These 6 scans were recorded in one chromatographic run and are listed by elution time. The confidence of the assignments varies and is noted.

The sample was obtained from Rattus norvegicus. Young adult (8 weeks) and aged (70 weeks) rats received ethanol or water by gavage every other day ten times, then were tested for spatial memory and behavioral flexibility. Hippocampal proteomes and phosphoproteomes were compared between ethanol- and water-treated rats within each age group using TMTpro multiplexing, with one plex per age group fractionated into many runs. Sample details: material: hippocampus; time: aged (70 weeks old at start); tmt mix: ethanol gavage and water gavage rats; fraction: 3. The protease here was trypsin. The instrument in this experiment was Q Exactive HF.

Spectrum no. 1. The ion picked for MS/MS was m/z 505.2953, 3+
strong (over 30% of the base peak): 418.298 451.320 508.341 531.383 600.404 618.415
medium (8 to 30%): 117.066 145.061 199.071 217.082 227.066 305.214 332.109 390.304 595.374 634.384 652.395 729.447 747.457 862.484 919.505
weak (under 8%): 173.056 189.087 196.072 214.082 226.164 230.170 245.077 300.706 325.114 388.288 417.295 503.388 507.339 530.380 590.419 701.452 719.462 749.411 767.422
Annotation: 451.320 -> y1, 226.164 -> y1^2+, 508.341 -> y2, 595.374 -> y3, 652.395 -> y4, 767.422 -> y5, 418.298 -> b1, 531.383 -> b2, 618.415 -> b3, 747.457 -> b4, 862.484 -> b5, 919.505 -> b6, 634.384 -> y4-H2O, 749.411 -> y5-H2O, 600.404 -> b3-H2O, 729.447 -> b4-H2O, 390.304 -> a1, 503.388 -> a2, 590.419 -> a3, 719.462 -> a4, 117.066 -> internal GS-CO, 145.061 -> internal GS, 173.056 -> internal DG, 189.087 -> internal SE-CO, 199.071 -> internal SE-H2O, 217.082 -> internal SE, 227.066 -> internal ED-H2O, 245.077 -> internal ED, 332.109 -> internal SED, 305.214 -> whole tag
Candidate: [TMTpro]-LLSEDGSGK[TMTpro]
Est. probability: 0.99
Modified residues: a TMTpro tag on the N-terminus and a TMTpro tag on K9
Protein: Hexokinase-1 (Hk1, P05708)
Residues whose order the peaks leave open: none

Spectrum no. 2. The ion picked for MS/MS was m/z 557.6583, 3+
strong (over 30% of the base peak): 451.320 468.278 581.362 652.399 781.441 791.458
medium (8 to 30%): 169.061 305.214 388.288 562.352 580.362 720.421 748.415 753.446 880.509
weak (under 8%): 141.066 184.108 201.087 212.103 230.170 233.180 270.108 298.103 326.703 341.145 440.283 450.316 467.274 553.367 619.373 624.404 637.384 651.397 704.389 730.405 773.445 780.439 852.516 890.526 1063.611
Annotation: 451.320 -> y1, 580.362 -> y2, 637.384 -> y3, 720.421 -> y4, 791.458 -> y5, 890.526 -> y6, 468.278 -> b1, 581.362 -> b2, 652.399 -> b3, 781.441 -> b4, 880.509 -> b5, 562.352 -> y2-H2O, 619.373 -> y3-H2O, 773.445 -> y5-H2O, 440.283 -> a1, 553.367 -> a2, 624.404 -> a3, 753.446 -> a4, 852.516 -> a5, 141.066 -> internal T[Dehydrated]G, 201.087 -> internal AE, 212.103 -> internal AT[Dehydrated]G, 270.108 -> internal T[Dehydrated]GE, 341.145 -> internal AT[Dehydrated]GE, 305.214 -> whole tag
Candidate: [TMTpro]-YLAEVAT[Dehydrated]GEK[TMTpro]
Est. probability: 0.90
Modified residues: a TMTpro tag on the N-terminus, dehydration on T7 and a TMTpro tag on K10
Protein: 14-3-3 protein gamma (Ywhag, P61983)
Residues whose order the peaks leave open: none

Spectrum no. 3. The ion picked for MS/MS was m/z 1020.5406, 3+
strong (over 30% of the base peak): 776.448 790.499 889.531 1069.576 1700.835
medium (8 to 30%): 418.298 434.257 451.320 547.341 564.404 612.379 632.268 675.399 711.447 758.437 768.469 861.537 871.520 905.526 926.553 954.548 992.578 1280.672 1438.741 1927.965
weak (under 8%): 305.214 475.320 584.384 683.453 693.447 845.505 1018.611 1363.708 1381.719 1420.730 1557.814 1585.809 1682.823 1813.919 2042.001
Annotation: 451.320 -> y1, 564.404 -> y2, 693.447 -> y3, 790.499 -> y4, 905.526 -> y5, 1018.611 -> y6, 418.298 -> b1, 475.320 -> b2, 612.379 -> b3, 711.447 -> b4, 768.469 -> b5, 954.548 -> b6, 1069.576 -> b7, 1280.672 -> b9, 1381.719 -> b10, 1438.741 -> b11, 1585.809 -> b12, 1700.835 -> b13, 1813.919 -> b14, 1927.965 -> b15, 2042.001 -> b16, 1363.708 -> b10-H2O, 1420.730 -> b11-H2O, 1682.823 -> b13-H2O, 584.384 -> a3, 683.453 -> a4, 926.553 -> a6, 1557.814 -> a12, 632.268 -> internal PNTGFD, 305.214 -> whole tag
Candidate: [TMTpro]-IGHVGWDPNTGFDLNNLDPELK[TMTpro]
Est. probability: 0.99
Modified residues: a TMTpro tag on the N-terminus and a TMTpro tag on K22
Residues whose order the peaks leave open: P8-N9

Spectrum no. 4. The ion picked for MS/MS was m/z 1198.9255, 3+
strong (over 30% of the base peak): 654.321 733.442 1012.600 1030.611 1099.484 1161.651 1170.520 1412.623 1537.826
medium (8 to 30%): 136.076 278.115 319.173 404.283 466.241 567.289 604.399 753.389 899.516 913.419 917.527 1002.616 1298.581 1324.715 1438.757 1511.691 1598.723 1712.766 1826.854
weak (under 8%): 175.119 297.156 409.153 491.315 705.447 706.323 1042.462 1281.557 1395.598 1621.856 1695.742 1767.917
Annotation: 175.119 -> y1, 319.173 -> y3, 466.241 -> y4, 567.289 -> y5, 654.321 -> y6, 753.389 -> y7, 913.419 -> y8, 1042.462 -> y9, 1099.484 -> y10, 1170.520 -> y11, 1298.581 -> y12, 1412.623 -> y13, 1511.691 -> y14, 1598.723 -> y15, 1712.766 -> y16, 404.283 -> b1, 491.315 -> b2, 604.399 -> b3, 733.442 -> b4, 917.527 -> b6, 1030.611 -> b7, 1161.651 -> b8, 1324.715 -> b9, 1438.757 -> b10, 1537.826 -> b11, 1767.917 -> b13, 1281.557 -> y12-NH3, 1395.598 -> y13-NH3, 1695.742 -> y16-NH3, 899.516 -> b6-H2O, 1012.600 -> b7-H2O, 1621.856 -> b12-NH3, 705.447 -> a4, 1002.616 -> a7, 278.115 -> internal YN, 409.153 -> internal MYN, 706.323 -> internal PSIMYN, 136.076 -> imm Y
Candidate: [TMTpro]-VSLEPSIMYNVTELNSVNQAGEC[Carbamidomethyl]VSTFGSR picked at isotope +2
Est. probability: 0.99
Modified residues: a TMTpro tag on the N-terminus and carbamidomethylation on C23
Protein: Trafficking protein particle complex subunit 13 (Trappc13, Q5M887)
Residues whose order the peaks leave open: P5-S6, T12-E13, G28-S29

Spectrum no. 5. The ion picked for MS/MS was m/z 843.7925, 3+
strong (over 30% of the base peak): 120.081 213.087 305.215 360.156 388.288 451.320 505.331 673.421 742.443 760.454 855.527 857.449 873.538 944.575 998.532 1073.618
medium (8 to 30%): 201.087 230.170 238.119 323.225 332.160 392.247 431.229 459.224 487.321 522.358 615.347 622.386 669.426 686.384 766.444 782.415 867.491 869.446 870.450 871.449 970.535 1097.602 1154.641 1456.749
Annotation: 451.320 -> y1, 522.358 -> y2, 669.426 -> y3, 766.444 -> y4, 867.491 -> y5, 998.532 -> y6, 1097.602 -> y7, 1456.749 -> y10, 392.247 -> b1, 505.331 -> b2, 673.421 -> b4, 760.454 -> b5, 873.538 -> b6, 944.575 -> b7, 1073.618 -> b8, 487.321 -> b2-H2O, 742.443 -> b5-H2O, 855.527 -> b6-H2O, 201.087 -> internal AE, 213.087 -> internal PD, 360.156 -> internal PDF, 459.224 -> internal PDFV, 120.081 -> imm F, 305.215 -> whole tag
Candidate: [TMTpro]-SLPASLAEPDFVMTD[Dehydrated]FAK[TMTpro]
Est. probability: 0.85
Alternatives: [TMTpro]-SLPASLAEPDFVMT[Dehydrated]DFAK[TMTpro] [0.05]
These differ only in where the modification sits.
Modified residues: a TMTpro tag on the N-terminus, dehydration on D15 and a TMTpro tag on K18
Protein: Ubiquitin-like modifier-activating enzyme 1 (Uba1, Q5U300)
Residues whose order the peaks leave open: P3-A4, P9-F11

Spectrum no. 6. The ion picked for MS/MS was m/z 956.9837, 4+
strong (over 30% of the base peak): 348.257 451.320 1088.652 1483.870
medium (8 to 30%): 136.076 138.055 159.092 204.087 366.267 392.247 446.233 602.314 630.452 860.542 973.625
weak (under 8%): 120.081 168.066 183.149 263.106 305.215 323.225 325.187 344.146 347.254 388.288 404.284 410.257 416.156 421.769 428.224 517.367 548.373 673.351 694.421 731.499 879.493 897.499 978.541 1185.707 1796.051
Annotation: 451.320 -> y1, 602.314 -> y2, 673.351 -> y3, 404.284 -> b1, 517.367 -> b2, 630.452 -> b3, 731.499 -> b4, 860.542 -> b5, 973.625 -> b6, 1088.652 -> b7, 1185.707 -> b8, 1483.870 -> b11, 1796.051 -> b14, 325.187 -> internal PIN, 136.076 -> imm Y, 305.215 -> whole tag
Candidate: [TMTpro]-VIITEIDPINALQAAMEGYEVTTMDEAC[Trioxidation]K[TMTpro]
Est. probability: 0.40